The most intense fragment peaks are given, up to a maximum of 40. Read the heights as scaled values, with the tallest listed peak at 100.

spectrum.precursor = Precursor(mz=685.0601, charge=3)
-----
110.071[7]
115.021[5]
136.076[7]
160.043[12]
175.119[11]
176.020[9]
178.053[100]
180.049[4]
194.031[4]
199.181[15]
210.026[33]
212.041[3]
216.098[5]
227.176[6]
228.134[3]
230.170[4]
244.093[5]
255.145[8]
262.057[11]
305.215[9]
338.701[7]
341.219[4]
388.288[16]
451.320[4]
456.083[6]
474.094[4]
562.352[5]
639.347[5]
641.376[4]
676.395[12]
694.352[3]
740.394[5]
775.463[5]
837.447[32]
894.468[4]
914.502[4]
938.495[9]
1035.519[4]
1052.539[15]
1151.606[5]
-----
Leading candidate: ILNEK(+304.21)VNTPTTTVYR [99%]
Theoretical neutral mass: 2052.1540 Da
Error: +2.2 ppm
Bond coverage: 9 of 14
From protein: Threonine--tRNA ligase 1, cytoplasmic (Tars1, Q9D0R2)
Precursor neutral mass: 2052.158 Da
Peak identities: 136.076: imm. Y, 175.119: y1, 199.181: a2, 227.176: b2, 305.215: tag ion, 341.219: b3, 639.347: y5, 676.395: int NEK(+304.21), 740.394: y6, 775.463: int NEK(+304.21)V, 837.447: y7, 938.495: y8, 1035.519: y9-NH3, 1052.539: y9, 1151.606: y10

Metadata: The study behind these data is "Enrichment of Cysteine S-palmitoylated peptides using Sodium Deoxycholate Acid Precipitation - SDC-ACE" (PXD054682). The study covers Acyrthosiphon pisum and Mus musculus. Sample details: material: tissue membrane protein fraction (pooled TMT mix of six tissues); tmt channels: kidney, heart, brain, liver, brown adipose tissue, white adipose tissue (2 replicates each), tissue mixture; extract: SDC-ACE enriched de-palmitoylated peptides; method: TMTpro labelling, high pH RP fractionation, Orbitrap Exploris 480, HCD; fraction: high pH fraction 05. Cleaved with trypsin. Peptide fragmentation: HCD.